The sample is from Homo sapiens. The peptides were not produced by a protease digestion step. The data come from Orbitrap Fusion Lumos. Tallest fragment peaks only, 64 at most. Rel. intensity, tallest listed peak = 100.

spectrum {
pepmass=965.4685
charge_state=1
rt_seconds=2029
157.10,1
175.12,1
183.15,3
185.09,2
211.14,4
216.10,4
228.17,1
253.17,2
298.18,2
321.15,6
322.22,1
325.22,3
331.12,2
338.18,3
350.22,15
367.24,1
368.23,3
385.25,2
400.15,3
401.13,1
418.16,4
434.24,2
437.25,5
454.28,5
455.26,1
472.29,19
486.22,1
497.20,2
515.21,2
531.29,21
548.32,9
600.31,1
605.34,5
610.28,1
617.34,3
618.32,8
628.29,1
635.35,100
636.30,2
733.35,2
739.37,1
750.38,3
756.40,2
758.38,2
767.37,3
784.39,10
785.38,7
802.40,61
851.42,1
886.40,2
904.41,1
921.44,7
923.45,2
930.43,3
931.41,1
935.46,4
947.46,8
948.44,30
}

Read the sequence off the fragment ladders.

At charge 1+, a precursor m/z of 965.4685 gives a neutral mass of 964.461 Da.

y-ion series, C-terminus onward, starting at 19.018 (water plus a proton):
y2 338.18: +319.16 = tentatively R + Y, order unknown
y4 548.32: +210.14 = tentatively L/I + P, order unknown
y5 635.35: +87.03 = S
y7 851.42: +216.07 = tentatively D + T, or E + S, order unknown
From: last y ion; to: whole peptide (MH+); difference: 114.05 = N

b ladder (N-terminus first), start = proton (1.007):
b2 216.10: +215.09 = tentatively N + T, or Q + S, order unknown
b3 331.12: +115.02 = D
b4 418.16: +87.04 = S
b5 515.21: +97.05 = P
b6 628.29: +113.08 = L/I
b7 784.39: +156.10 = R
Delta (MH+ - H2O - last b): 163.07 = Y

Across the two ladders, b 216.10 to the complement of y 851.42: 101.04 = T

Peptide: NTDSPLRY | calculated mass: 964.461 Da. The mass differences alone cannot distinguish L from I.

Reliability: 0.99
Peak identities:
int(SP-CO) 157.10
int(PL-CO) 183.15
int(SP) 185.09
int(PL) 211.14
b2 216.10
int(SPL) 298.18
b3 331.12
y2 338.18
int(PLR) 367.24
b4-H2O 400.15
b4-NH3 401.13
b4 418.16
int(SPLR) 454.28
b5-H2O 497.20
b5 515.21
y4-NH3 531.29
y4 548.32
b6-H2O 610.28
y5-H2O 617.34
y5-NH3 618.32
b6 628.29
y5 635.35
y6-NH3 733.35
a7 756.40
b7-NH3 767.37
b7 784.39
y7 851.42
p-H2O 947.46
p-NH3 948.44